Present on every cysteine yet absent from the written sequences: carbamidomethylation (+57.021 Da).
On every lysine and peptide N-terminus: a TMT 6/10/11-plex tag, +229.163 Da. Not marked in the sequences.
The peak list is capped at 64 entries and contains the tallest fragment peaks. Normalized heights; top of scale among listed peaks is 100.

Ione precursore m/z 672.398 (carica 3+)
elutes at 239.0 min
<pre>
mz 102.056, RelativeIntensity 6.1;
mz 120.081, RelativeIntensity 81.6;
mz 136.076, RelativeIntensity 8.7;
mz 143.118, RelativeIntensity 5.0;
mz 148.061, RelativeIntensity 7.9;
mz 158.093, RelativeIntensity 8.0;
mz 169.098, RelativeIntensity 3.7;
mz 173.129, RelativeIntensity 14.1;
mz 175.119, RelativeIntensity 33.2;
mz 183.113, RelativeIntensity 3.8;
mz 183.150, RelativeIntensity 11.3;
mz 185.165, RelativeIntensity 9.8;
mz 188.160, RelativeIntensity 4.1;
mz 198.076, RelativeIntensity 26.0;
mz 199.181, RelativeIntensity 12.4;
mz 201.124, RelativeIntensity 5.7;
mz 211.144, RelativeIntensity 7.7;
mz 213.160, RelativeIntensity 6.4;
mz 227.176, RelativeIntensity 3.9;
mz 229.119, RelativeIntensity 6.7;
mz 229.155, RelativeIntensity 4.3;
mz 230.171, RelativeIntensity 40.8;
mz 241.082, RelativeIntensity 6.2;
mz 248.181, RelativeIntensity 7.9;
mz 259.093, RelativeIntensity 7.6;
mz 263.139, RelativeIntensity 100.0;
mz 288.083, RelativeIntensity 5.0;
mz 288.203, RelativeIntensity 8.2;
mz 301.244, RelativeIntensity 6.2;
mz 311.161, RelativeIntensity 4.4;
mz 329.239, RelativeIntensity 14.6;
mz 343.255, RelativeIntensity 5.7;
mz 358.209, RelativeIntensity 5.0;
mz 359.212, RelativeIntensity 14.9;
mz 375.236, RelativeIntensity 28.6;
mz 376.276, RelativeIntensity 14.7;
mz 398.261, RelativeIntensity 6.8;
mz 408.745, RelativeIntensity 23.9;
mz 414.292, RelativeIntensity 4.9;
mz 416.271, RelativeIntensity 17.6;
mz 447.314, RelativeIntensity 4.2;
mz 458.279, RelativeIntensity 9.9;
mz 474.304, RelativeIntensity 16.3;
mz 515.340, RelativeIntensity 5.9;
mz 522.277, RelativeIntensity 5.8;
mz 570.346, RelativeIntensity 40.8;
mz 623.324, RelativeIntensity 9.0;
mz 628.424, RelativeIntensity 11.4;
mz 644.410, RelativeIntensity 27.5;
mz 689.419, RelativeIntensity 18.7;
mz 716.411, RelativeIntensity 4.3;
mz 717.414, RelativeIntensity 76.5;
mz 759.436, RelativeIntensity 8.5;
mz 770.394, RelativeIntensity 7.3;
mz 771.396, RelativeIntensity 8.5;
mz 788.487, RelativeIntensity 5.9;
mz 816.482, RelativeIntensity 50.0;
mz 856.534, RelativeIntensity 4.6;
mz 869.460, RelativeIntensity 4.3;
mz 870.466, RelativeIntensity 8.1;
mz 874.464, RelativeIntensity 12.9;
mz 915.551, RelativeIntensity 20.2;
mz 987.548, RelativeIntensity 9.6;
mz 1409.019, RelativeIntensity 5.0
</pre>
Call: VSPGFVVLLDDGLVSLR
Probability correct: 0.99
PTMs: only the fixed ones
Elemental formula: C90[13C]4H156N21[15N]O26
Explained intensity: 63%
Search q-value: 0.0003
Neutral mass: 2014.172 Da
Residues the ladder does not order: P3-G4, G12-L13
Fragment assignments:
120.081 immonium F
717.414 b(5)
816.482 b(6)
230.171 intact tag
570.346 b(4)
175.119 y(1)
375.236 y(3)
644.410 y(6)
915.551 b(7)
689.419 a(5)
416.271 b(2)
474.304 y(4)
329.239 b(1)
173.129 internal-SL-28
874.464 y(8)
199.181 internal-LL-28
185.165 internal-VL-28
987.548 y(9)
759.436 y(7)
288.203 y(2)
158.093 y(1)-17
398.261 b(2)-18
229.119 internal-LD
213.160 internal-VL
301.244 a(1)
788.487 a(6)
201.124 internal-SL
358.209 y(3)-17
288.083 internal-DDG
227.176 internal-LL
183.113 internal-SL-18

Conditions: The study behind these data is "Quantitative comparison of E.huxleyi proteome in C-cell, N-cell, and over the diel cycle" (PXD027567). This sample is of Emiliania huxleyi origin. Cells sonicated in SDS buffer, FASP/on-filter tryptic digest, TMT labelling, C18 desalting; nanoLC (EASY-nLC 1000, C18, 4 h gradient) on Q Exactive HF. Cleaved with trypsin. Acquisition details: instrument Q Exactive HF, fragmentation HCD.